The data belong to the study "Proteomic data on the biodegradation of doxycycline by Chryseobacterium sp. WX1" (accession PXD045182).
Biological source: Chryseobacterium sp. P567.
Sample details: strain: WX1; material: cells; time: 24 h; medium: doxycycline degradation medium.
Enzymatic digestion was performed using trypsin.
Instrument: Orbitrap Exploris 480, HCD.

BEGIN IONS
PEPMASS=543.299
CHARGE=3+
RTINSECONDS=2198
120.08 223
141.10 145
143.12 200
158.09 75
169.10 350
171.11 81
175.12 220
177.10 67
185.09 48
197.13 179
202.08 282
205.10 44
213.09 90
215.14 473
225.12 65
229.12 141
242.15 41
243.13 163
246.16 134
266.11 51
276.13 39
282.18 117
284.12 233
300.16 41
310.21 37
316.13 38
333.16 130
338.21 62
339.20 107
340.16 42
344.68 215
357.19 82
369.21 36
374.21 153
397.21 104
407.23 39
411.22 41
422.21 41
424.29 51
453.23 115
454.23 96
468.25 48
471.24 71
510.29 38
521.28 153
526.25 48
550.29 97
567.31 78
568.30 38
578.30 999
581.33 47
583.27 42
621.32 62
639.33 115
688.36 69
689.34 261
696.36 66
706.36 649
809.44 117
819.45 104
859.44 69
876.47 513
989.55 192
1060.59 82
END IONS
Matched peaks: 175.12 = y1 +R, 246.16 = y2 +A, 374.21 = y3 +Q, 521.28 = y4 +F, 578.30 = y5 +G, 706.36 = y6 +Q, 819.45 = y7 +L, 876.47 = y8 +G, 989.55 = y9 +L, 1060.59 = y10 +A, 243.13 = b2 +EI, 471.24 = b4 +ID, 568.30 = b5 +P, 639.33 = b6 +A, 809.44 = b8 +LG, 158.09 = y1-NH3, 357.19 = y3-NH3, 689.34 = y6-NH3, 859.44 = y8-NH3, 225.12 = b2-H2O, 338.21 = b3-H2O, 453.23 = b4-H2O, 550.29 = b5-H2O, 621.32 = b6-H2O, 215.14 = a2, 141.10 = int(PA-CO), 143.12 = int(LG-CO), 169.10 = int(PA), 171.11 = int(LG), 177.10 = int(GF-CO), 185.09 = int(DP-CO), 205.10 = int(GF), 213.09 = int(DP), 229.12 = int(ID), 242.15 = int(LQ), 276.13 = int(FQ), 282.18 = int(PAL), 284.12 = int(DPA), 333.16 = int(QGF), 339.20 = int(PALG), 397.21 = int(IDPA), 120.08 = Imm-F
Best candidate: EIIDPALGLQGFQAR
Estimated confidence: about even, 50%
Could also be: ELIDPAIGLQGFQAR, about even, 50%
I/L variants: identical fragment masses.